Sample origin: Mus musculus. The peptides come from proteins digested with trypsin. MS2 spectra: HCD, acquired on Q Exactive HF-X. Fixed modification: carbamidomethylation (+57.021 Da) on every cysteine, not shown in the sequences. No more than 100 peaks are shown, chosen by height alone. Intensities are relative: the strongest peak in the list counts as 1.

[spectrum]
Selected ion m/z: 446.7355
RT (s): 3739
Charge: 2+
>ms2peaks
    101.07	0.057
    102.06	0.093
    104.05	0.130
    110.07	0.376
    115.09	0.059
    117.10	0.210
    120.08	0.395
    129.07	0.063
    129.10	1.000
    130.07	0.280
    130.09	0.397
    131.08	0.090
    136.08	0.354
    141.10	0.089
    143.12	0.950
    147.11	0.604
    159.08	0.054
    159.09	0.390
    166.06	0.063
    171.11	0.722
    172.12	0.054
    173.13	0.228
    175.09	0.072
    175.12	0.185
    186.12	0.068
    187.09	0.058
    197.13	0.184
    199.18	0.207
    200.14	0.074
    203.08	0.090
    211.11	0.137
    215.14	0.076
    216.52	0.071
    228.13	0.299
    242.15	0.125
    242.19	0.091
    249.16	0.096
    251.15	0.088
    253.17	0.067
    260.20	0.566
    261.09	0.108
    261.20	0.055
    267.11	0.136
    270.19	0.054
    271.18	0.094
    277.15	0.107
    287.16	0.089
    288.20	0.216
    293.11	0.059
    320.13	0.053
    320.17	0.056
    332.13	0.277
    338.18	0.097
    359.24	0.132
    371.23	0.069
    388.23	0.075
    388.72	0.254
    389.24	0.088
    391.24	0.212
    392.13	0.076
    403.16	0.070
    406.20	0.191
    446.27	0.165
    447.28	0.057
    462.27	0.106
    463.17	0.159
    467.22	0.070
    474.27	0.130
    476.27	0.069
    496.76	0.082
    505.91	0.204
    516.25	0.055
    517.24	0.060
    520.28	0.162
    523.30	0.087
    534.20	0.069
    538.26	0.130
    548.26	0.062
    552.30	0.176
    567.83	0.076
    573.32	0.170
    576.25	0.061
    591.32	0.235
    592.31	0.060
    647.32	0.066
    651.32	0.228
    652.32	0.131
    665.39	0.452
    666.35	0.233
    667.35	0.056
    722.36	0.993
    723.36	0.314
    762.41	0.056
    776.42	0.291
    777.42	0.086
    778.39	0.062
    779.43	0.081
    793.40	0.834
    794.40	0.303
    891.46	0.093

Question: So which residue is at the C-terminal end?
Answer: Lysine [K].

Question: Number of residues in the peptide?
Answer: 8 amino acid residues.

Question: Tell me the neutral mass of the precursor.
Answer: M = (m/z − 1.00728) × 2 = 891.456 Da.

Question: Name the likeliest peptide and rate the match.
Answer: VAAMEMLK
Assignment confidence: 99%

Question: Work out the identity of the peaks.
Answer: y1 at 147.11 | y2 at 260.20 | y3 at 391.24 | y4 at 520.28 | y5 at 651.32 | y6 at 722.36 | y7 at 793.40 | b2 at 171.11 | b3 at 242.15 | y1-H2O at 129.10 | y1-NH3 at 130.09 | y2-H2O at 242.19 | a2 at 143.12 | int(AME) at 332.13 | int(MEM) at 392.13 | int(AAME) at 403.16 | int(AMEM) at 463.17 | Imm-E at 102.06 | Imm-M at 104.05 | b2 isotope at 172.12 | y2 isotope at 261.20 | y6 isotope at 723.36 | y7 isotope at 794.40

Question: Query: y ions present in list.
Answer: y1, y2, y3, y4, y5, y6 and y7.

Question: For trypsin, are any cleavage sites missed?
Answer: None.

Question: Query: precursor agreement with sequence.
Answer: The calculated m/z equals 446.7352; accordingly, the error equals +0.7 ppm.

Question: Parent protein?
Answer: Unconventional myosin-Id (Myo1d, Q5SYD0), residues 804 to 811.